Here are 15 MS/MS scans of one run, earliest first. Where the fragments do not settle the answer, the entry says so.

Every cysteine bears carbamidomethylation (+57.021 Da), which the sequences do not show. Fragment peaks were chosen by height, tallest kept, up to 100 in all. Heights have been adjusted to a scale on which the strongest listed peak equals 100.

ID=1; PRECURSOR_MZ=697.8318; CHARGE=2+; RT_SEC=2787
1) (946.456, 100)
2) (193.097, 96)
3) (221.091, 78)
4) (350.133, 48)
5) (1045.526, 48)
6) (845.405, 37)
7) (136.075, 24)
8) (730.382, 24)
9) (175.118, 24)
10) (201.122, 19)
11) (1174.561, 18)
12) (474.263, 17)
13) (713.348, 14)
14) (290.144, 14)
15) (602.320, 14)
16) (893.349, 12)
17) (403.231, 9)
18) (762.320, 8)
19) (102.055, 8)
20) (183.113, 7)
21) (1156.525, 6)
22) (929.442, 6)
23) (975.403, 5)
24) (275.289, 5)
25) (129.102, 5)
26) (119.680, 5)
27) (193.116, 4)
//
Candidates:
#1 GYEEGGQLSEAVR, 0.70
Peaks accounted for:
mz,ion
175.118,y1
474.263,y4
1045.526,y10
1174.561,y11
221.091,b2
350.133,b3
193.097,a2
183.113,int. LS-H2O
201.122,int. LS
102.055,imm(E)
136.075,imm(Y)

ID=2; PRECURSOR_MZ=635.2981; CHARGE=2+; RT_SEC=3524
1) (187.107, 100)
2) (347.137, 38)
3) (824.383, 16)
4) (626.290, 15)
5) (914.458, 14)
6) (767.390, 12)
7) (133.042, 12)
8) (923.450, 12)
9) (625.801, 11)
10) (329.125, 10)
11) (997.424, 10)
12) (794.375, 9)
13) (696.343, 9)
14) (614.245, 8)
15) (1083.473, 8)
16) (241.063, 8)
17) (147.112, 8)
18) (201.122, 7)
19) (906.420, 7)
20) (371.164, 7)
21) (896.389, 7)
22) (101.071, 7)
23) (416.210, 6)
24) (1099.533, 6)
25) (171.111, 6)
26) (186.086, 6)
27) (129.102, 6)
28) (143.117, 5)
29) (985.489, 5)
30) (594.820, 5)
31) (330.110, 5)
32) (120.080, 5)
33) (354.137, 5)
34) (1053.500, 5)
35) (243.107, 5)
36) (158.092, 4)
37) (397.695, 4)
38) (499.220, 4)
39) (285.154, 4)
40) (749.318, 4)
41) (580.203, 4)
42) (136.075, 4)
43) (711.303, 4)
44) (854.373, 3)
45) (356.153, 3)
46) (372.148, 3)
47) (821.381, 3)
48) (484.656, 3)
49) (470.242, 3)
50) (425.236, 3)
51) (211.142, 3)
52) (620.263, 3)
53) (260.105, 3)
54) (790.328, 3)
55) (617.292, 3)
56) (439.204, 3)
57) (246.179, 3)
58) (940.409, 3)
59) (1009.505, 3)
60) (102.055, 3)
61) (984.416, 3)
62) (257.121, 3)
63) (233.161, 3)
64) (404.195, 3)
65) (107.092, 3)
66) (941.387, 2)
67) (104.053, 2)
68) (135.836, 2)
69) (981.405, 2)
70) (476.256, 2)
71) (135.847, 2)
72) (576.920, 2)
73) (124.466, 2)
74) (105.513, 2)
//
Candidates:
#1 NQQQDPLVCPA, 0.99
Mods: only the fixed ones
Peaks accounted for:
mz,ion
187.107,y2
347.137,y3
243.107,b2
371.164,b3
499.220,b4
614.245,b5
711.303,b6
824.383,b7
923.450,b8
1083.473,b9
329.125,y3-H2O
354.137,b3-NH3
906.420,b8-NH3
626.290,p-H2O++
211.142,int. PL
257.121,int. QQ
260.105,int. VC
372.148,int. QQD
425.236,int. DPLV
470.242,int. PLVC
101.071,imm(Q)
133.042,imm(C(cam))

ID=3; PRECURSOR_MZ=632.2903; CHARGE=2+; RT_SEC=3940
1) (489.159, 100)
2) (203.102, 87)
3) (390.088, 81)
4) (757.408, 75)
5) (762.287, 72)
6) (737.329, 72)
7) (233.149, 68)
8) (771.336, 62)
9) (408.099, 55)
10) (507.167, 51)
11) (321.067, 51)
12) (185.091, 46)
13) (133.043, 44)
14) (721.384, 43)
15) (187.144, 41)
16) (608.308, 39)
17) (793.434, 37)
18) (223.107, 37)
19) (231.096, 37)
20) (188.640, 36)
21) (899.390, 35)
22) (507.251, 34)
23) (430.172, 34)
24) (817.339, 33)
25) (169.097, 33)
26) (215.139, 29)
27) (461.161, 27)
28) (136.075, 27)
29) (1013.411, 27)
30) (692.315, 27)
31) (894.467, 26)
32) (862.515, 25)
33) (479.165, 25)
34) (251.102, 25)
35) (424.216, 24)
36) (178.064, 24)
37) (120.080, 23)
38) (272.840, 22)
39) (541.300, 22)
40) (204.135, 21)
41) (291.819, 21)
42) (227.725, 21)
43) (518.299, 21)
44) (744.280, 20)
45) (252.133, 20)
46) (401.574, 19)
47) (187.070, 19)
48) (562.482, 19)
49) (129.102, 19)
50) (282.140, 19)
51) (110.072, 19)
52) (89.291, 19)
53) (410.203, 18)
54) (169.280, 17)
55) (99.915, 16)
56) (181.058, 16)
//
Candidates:
#1 CCSVPTGPATTI, 0.90
Mods: only the fixed ones
Peaks accounted for:
mz,ion
233.149,y2
757.408,y8
321.067,b2
408.099,b3
507.167,b4
762.287,b7
215.139,y2-H2O
541.300,y6-H2O
390.088,b3-H2O
489.159,b4-H2O
744.280,b7-H2O
1013.411,b10-H2O
133.043,a1
424.216,int. PTGPA

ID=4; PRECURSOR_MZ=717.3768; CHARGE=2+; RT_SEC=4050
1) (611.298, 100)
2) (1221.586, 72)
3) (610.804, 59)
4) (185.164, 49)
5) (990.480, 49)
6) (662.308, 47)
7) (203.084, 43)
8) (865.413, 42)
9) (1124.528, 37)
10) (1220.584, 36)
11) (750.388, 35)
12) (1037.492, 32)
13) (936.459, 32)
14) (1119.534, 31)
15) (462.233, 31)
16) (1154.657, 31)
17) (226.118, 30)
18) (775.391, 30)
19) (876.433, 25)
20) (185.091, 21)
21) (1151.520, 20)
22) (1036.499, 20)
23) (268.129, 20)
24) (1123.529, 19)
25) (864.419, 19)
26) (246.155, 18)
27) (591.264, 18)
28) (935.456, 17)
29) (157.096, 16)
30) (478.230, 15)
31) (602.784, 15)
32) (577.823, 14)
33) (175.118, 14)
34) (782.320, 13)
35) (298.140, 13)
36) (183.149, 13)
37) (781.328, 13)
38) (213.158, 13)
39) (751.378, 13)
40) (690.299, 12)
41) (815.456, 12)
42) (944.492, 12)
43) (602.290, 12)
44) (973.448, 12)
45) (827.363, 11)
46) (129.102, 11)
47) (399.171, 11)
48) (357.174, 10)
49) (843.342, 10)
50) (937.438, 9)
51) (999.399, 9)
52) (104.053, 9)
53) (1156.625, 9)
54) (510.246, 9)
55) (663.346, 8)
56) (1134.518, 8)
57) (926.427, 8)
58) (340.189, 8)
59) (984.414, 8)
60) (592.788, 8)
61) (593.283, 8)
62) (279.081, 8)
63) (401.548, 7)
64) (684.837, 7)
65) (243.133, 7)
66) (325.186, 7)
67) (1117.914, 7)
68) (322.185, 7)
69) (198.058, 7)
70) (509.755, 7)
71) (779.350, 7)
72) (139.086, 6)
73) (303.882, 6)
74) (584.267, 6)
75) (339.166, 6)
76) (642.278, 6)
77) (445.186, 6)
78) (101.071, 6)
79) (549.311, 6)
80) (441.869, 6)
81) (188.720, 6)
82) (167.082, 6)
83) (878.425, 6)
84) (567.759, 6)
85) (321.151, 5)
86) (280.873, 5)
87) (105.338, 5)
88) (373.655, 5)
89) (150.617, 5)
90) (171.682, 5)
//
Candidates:
#1 VIPSTAN(+0.98)SNNLFR, 0.90
#2 VIPSTANSN(+0.98)NLFR, 0.05
Same sequence; the site is what is uncertain.
Mods: deamidation on N7
Peaks accounted for (first sequence):
mz,ion
175.118,y1
322.185,y2
549.311,y4
663.346,y5
750.388,y6
865.413,y7
936.459,y8
1037.492,y9
1124.528,y10
1221.586,y11
611.298,y11++
213.158,b2
510.246,y9-H2O++
602.290,y11-H2O++
602.784,y11-NH3++
185.164,a2
357.174,int. PSTA

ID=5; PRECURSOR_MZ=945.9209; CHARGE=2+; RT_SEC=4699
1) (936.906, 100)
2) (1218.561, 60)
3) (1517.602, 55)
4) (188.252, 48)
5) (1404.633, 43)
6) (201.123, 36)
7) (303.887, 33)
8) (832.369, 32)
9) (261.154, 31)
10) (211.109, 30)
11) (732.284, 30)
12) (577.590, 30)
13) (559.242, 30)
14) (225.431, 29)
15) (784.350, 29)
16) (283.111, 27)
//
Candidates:
#1 EVEEWFTTQSEELNK and a sodium ion in place of a proton (+21.982 Da), position not fixed by the fragments, 0.40
Peaks accounted for:
mz,ion
261.154,y2
1218.561,y10
1404.633,y11
1517.602,b12
211.109,b2-H2O
201.123,a2
936.906,p-H2O++

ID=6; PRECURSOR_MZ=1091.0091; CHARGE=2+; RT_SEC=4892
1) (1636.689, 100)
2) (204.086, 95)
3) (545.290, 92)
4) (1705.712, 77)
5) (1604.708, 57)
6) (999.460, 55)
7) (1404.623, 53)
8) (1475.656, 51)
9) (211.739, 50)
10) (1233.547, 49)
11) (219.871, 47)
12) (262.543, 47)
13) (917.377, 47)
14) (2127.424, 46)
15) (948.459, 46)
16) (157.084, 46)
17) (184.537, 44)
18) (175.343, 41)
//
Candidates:
#1 ALYQTEAFTADFQQPTEAK and a sodium ion in place of a proton (+21.982 Da), position not fixed by the fragments, 0.40
Peaks accounted for:
mz,ion
545.290,y5
948.459,y8
1404.623,y12
1475.656,y13
1604.708,y14
1233.547,b11
1636.689,b14

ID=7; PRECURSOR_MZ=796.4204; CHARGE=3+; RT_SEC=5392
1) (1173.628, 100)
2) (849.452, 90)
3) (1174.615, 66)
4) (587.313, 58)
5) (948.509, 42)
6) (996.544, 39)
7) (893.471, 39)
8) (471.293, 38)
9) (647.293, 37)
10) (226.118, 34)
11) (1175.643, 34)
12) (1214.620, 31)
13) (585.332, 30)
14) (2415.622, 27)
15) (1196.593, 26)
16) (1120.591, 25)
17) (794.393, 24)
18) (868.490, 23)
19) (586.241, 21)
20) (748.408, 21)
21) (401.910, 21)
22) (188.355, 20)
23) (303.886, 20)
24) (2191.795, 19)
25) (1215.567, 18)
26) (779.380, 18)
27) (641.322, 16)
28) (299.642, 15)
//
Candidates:
#1 VKQN(+0.98)GNLLQMSPQVTYNPNLK, 0.70
#2 VKQNGN(+0.98)LLQMSPQVTYNPNLK, 0.15
Same sequence; the site is what is uncertain.
Peaks accounted for (first sequence):
mz,ion
471.293,y4
585.332,y5
748.408,y6
849.452,y7
948.509,y8
1173.628,y10
587.313,y10++
868.490,b8
996.544,b9
1214.620,b11
1196.593,b11-H2O
226.118,int. PQ

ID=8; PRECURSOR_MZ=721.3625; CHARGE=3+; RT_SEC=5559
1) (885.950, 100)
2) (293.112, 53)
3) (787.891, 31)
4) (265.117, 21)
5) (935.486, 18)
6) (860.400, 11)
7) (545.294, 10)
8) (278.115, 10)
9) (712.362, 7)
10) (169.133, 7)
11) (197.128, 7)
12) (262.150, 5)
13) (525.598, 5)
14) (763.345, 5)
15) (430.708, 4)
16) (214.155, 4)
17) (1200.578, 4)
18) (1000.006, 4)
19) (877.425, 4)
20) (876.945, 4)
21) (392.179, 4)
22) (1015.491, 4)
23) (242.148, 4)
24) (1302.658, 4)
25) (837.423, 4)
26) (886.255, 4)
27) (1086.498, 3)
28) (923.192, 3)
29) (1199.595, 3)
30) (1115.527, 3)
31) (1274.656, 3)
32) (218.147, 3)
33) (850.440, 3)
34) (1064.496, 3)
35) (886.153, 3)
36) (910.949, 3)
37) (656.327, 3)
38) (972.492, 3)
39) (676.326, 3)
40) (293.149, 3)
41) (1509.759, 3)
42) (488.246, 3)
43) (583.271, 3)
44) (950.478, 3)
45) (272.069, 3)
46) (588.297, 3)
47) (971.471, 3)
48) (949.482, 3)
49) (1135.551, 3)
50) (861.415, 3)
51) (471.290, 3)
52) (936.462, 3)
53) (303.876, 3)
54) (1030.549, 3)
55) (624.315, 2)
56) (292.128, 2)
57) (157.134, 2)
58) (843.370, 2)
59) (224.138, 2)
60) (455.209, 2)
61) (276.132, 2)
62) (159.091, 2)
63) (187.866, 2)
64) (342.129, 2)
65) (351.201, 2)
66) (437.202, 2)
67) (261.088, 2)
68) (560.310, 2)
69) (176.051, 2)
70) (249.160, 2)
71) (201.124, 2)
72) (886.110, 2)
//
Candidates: none found

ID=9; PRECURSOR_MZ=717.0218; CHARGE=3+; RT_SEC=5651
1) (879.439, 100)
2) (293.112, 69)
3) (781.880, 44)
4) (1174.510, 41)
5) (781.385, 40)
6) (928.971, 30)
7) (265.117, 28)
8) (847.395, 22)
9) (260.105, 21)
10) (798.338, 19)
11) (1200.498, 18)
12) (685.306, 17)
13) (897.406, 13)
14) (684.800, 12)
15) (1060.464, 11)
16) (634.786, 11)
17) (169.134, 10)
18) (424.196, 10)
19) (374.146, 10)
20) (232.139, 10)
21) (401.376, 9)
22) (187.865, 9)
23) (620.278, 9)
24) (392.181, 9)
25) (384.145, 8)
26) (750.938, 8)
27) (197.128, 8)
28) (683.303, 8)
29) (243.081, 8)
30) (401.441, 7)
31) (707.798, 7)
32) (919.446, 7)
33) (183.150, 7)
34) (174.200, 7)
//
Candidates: unknown

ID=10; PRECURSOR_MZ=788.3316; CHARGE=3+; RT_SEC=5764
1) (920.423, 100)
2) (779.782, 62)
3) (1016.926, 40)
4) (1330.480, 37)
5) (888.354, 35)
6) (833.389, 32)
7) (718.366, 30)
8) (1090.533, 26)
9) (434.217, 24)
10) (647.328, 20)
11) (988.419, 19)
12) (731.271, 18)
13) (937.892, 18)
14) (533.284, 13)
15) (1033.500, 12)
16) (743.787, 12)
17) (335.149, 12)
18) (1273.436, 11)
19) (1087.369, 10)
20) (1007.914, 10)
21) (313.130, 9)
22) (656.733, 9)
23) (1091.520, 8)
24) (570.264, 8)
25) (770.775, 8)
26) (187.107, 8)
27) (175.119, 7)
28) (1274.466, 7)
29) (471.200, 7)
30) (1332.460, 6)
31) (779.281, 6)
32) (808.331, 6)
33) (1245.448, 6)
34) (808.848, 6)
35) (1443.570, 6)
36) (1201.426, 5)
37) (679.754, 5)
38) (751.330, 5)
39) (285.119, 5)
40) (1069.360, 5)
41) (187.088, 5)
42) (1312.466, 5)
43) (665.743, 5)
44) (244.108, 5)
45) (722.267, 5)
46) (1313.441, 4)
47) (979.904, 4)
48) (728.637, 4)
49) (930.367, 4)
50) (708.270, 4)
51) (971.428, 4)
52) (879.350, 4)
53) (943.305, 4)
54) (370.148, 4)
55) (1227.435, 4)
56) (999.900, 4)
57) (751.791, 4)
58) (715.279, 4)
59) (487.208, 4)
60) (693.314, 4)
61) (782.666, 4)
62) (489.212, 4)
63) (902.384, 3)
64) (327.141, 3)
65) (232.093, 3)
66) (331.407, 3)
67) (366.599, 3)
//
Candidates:
#1 GSWGTVCDDSWGISDANVVCR with a sodium ion in place of a proton (+21.982 Da); the site is not settled, 0.90
Peaks accounted for:
mz,ion
175.119,y1
335.149,y2
434.217,y3
533.284,y4
647.328,y5
718.366,y6
833.389,y7
920.423,y8
1033.500,y9
1090.533,y10
808.331,y14++
888.354,y15++
937.892,y16++
988.419,y17++
1016.926,y18++
489.212,b5
1087.369,b10
1273.436,b11
1330.480,b12
1443.570,b13
879.350,y15-H2O++
979.904,y17-NH3++
1007.914,y18-H2O++
313.130,b3-H2O
370.148,b4-H2O
471.200,b5-H2O
570.264,b6-H2O
1069.360,b10-H2O
1312.466,b12-H2O
782.666,p-NH3+++
244.108,int. WG

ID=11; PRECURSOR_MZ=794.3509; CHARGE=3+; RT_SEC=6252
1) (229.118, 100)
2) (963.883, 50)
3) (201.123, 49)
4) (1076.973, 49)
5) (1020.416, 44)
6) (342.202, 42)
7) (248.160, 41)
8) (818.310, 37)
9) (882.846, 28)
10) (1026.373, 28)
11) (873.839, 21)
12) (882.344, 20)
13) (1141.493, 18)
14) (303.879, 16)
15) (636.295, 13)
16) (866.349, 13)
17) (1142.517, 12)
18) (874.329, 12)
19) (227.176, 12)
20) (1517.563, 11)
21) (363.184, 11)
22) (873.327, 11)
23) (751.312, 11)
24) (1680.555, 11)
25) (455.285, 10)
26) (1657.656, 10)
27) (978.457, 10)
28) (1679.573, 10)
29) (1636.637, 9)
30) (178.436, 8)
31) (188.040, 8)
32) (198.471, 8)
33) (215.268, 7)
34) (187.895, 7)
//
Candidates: unknown

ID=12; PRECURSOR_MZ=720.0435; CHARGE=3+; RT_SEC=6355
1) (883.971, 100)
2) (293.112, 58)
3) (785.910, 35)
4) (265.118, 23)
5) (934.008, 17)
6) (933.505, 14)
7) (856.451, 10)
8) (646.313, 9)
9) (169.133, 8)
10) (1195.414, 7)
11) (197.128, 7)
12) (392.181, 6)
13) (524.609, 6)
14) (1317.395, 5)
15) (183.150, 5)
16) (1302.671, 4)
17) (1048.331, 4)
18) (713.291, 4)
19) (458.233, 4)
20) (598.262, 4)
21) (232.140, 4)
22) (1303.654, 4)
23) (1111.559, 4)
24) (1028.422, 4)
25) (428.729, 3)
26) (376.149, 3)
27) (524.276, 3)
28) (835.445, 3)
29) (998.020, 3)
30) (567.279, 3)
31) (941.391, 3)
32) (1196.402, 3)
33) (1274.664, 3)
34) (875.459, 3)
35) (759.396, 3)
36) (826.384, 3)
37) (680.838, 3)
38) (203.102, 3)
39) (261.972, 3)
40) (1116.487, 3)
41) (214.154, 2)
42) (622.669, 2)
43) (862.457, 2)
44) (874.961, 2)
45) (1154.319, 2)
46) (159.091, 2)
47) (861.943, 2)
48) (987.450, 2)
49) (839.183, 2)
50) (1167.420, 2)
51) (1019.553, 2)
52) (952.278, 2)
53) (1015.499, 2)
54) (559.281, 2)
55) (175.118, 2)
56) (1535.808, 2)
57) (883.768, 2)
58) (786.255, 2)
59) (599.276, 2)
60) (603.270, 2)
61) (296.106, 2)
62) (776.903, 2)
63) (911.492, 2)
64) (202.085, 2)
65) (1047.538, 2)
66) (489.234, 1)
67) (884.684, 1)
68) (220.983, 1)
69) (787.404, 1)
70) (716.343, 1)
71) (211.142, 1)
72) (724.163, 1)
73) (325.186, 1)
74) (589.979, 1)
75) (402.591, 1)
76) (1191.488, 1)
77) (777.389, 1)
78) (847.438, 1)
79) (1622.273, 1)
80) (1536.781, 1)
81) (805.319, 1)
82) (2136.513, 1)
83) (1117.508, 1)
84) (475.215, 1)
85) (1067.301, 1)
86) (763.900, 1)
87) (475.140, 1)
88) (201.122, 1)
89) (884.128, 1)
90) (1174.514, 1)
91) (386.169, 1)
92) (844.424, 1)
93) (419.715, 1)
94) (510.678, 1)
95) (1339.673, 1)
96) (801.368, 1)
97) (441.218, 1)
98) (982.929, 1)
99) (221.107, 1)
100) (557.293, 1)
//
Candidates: no confident match

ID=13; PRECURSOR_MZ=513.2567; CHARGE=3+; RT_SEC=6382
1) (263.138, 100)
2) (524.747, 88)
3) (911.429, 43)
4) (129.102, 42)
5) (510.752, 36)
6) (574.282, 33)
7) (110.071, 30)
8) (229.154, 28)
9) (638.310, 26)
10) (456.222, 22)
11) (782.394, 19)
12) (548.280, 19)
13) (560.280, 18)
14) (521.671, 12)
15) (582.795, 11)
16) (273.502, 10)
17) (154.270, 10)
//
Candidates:
#1 RYEVPHEHVQPF, 0.99
Mods: none
Peaks accounted for:
mz,ion
263.138,y2
548.280,b4
782.394,b6
911.429,b7
456.222,b7++
524.747,b8++
574.282,b9++
638.310,b10++
110.071,imm(H)

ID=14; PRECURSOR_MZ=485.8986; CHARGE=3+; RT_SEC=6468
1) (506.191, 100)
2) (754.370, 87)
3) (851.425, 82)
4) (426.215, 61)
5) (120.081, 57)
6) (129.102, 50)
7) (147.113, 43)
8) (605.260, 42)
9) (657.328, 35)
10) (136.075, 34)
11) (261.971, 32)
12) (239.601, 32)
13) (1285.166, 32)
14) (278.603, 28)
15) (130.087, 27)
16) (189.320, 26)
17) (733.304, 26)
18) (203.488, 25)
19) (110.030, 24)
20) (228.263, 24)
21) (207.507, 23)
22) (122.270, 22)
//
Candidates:
#1 CHAHVPPESFFK, 0.90
Mods: only the fixed ones
Peaks accounted for:
mz,ion
147.113,y1
657.328,y5
754.370,y6
851.425,y7
426.215,y7++
506.191,b4
605.260,b5
129.102,y1-H2O
130.087,y1-NH3
120.081,imm(F)

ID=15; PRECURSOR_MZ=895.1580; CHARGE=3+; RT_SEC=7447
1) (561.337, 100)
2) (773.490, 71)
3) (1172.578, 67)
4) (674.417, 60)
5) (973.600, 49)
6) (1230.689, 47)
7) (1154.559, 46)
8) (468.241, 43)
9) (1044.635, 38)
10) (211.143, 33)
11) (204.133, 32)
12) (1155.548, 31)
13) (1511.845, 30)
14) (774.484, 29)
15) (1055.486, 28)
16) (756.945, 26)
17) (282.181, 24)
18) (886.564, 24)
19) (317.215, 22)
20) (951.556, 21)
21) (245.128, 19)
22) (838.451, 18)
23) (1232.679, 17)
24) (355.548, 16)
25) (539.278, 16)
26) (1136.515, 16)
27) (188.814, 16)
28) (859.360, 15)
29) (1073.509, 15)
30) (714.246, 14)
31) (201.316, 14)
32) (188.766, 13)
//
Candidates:
#1 LSSNGN(+0.98)GIDLTVPLAGEASLVLPFIGK, 0.45
#2 LSSN(+0.98)GNGIDLTVPLAGEASLVLPFIGK, 0.40
Peaks accounted for (first sequence):
mz,ion
204.133,y2
317.215,y3
561.337,y5
674.417,y6
773.490,y7
886.564,y8
973.600,y9
1044.635,y10
1230.689,y12
1511.845,y15
859.360,b9
1073.509,b11
1172.578,b12
1055.486,b11-H2O
1154.559,b12-H2O
1155.548,b12-NH3
211.143,int. PL
245.128,int. PF
282.181,int. PLA
468.241,int. PLAGE
539.278,int. PLAGEA

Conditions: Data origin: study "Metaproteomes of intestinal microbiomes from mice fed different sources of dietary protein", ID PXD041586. Conditions of this sample: strain: C57BL/6J; material: feces; treatment: 20% casein protein diet. The protease used was trypsin. Instrument: Q Exactive HF (fragmentation by HCD).